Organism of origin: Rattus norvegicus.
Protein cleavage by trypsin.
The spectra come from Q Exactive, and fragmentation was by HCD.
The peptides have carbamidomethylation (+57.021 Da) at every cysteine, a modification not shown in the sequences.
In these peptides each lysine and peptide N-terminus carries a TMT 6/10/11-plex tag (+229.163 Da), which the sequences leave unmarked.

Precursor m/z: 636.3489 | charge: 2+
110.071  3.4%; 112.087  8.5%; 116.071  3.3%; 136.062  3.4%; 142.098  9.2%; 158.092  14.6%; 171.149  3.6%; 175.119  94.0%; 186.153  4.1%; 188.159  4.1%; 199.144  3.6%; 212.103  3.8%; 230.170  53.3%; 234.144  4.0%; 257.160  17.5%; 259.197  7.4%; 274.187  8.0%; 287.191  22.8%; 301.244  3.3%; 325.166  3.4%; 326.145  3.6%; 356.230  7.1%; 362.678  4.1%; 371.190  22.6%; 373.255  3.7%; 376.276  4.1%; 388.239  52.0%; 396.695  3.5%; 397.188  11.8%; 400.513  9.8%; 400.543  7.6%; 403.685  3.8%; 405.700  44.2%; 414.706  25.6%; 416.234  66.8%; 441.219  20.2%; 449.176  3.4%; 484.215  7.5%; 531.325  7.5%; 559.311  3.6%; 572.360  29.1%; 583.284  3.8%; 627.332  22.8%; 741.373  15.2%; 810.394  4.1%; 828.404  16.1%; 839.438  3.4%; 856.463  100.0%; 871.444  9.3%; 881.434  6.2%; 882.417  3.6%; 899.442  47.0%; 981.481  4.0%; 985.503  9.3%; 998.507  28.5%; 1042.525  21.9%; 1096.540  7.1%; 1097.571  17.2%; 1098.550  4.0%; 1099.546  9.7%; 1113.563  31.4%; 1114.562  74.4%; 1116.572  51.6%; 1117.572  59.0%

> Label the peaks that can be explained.
- y1 +R, 175.119
- y2 +V, 274.187
- y3 +V, 373.255
- y5 +SA, 531.325
- y8 +PNN, 856.463
- y9 +E, 985.503
- b1 +G, 287.191
- b2 +E, 416.234
- b4 +PN, 627.332
- b5 +N, 741.373
- b6 +S, 828.404
- b7 +A, 899.442
- b8 +V, 998.507
- b9 +V, 1097.571
- y1-17, 158.092
- y2-17, 257.160
- y3-17, 356.230
- y8-17, 839.438
- b6-18, 810.394
- b7-18, 881.434
- b7-17, 882.417
- b8-17, 981.481
- a1, 259.197
- a2, 388.239
- a7, 871.444
- VV-28 internal, 171.149
- VV internal, 199.144
- PN internal, 212.103
- PNN internal, 326.145
- PNNSA internal, 484.215
- PNNSAV internal, 583.284
- imm. R-17, 112.087
- whole tag, 230.170

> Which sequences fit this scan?
- GEPNNSAVVR (prob. 0.99)

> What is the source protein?
Interferon-inducible protein 16 (Ifitm2, F7EN36), residues 32 to 41.

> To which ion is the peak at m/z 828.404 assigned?
The ion b6 accounts for m/z 828.404: the first 6 residues (GEPNNS), charge 1+.

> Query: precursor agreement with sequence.
With a calculated m/z of 636.3489, the error comes to 0.0 ppm.